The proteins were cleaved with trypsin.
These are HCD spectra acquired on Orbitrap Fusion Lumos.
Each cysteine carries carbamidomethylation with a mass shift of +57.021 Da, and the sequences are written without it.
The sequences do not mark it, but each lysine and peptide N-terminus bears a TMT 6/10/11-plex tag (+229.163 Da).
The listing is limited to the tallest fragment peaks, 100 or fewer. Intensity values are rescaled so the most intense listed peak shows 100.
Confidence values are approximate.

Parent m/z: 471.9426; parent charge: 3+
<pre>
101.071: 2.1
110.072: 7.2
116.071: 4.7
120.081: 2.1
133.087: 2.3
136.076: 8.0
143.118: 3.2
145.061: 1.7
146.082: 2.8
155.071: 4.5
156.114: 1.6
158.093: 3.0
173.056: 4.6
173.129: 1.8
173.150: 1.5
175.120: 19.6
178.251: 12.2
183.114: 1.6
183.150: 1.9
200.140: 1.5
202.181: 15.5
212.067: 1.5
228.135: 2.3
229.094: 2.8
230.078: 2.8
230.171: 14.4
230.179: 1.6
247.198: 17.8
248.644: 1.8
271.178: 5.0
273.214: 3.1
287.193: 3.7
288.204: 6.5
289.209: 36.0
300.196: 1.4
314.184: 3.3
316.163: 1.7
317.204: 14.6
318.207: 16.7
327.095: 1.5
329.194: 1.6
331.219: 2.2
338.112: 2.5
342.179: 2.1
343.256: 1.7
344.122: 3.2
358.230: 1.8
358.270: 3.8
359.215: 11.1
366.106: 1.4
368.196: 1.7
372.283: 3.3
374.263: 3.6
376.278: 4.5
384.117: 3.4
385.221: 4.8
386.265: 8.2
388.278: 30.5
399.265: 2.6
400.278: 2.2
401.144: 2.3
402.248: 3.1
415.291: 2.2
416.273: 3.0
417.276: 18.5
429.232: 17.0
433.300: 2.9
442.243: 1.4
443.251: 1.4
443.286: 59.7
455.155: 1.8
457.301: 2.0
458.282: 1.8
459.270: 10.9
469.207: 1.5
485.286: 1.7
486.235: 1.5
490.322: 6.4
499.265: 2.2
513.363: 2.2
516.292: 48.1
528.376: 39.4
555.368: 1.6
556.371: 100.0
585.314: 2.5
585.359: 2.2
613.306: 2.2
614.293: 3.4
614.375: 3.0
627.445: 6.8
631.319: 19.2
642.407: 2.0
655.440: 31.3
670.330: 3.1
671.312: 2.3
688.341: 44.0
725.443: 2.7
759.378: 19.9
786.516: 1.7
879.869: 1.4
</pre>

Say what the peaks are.
  175.120 y1 +R
  288.204 y2 +I
  402.248 y3 +N
  459.270 y4 +G
  516.292 y5 +G
  631.319 y6 +N[Deamidated]
  316.163 y6^2
  688.341 y7 +G
  759.378 y8 +A
  287.193 b1 +G
  386.265 b2 +V
  443.286 b3 +G
  556.371 b4 +L
  655.440 b5 +V
  158.093 y1-NH3
  271.178 y2-NH3
  385.221 y3-NH3
  442.243 y4-NH3
  499.265 y5-NH3
  614.293 y6-NH3
  671.312 y7-NH3
  358.270 a2
  415.291 a3
  528.376 a4
  627.445 a5
  145.061 int(GN[Deamidated]-CO)
  173.056 int(GN[Deamidated])
  200.140 int(NI-CO)
  228.135 int(NI)
  229.094 int(GGN)
  230.078 int(GN[Deamidated]G)
  342.179 int(GGNI)
  344.122 int(N[Deamidated]GGN)
  230.171 cleaved tag

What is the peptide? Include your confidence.
GVGLVAGN[Deamidated]GGNIR, probability 99%

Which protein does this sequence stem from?
Iron-containing alcohol dehydrogenase (Dhaf_0514, B8FUT5), residues 110 to 122.